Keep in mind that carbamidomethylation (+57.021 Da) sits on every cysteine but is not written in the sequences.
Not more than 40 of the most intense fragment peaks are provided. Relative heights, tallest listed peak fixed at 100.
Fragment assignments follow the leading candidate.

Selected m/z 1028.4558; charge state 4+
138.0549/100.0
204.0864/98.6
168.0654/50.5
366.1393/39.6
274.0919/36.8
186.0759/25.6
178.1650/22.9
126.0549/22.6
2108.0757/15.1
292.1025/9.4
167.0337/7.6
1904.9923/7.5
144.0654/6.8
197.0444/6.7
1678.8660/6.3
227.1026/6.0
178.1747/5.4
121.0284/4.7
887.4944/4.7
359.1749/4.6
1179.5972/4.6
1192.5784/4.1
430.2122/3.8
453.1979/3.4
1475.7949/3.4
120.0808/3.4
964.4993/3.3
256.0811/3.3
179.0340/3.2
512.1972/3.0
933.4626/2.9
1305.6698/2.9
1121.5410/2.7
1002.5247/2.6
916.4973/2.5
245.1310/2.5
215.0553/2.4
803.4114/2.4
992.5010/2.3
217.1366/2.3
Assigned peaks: 138.0549 = HexNAc fragment, 144.0654 = HexNAc fragment, 168.0654 = HexNAc-2H2O, 186.0759 = HexNAc-H2O, 204.0864 = HexNAc, 217.1366 = a2, 245.1310 = b2, 274.0919 = NeuAc-H2O, 292.1025 = NeuAc, 359.1749 = b3, 366.1393 = HexHexNAc, 430.2122 = b4, 512.1972 = HexHexNAcFuc, 803.4114 = b7, 916.4973 = b8, 1475.7949 = y12, 1904.9923 = Y0, 2108.0757 = Y1
Assignment: LMNAPLYLAEWQNITK plus an N-glycan near 2206 Da; its composition is open
Posterior probability: 0.90

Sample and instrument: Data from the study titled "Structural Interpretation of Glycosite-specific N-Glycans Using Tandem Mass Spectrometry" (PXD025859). Proteolytic enzyme: trypsin. The measurements used Orbitrap Fusion Lumos as the mass spectrometer and HCD for fragmentation.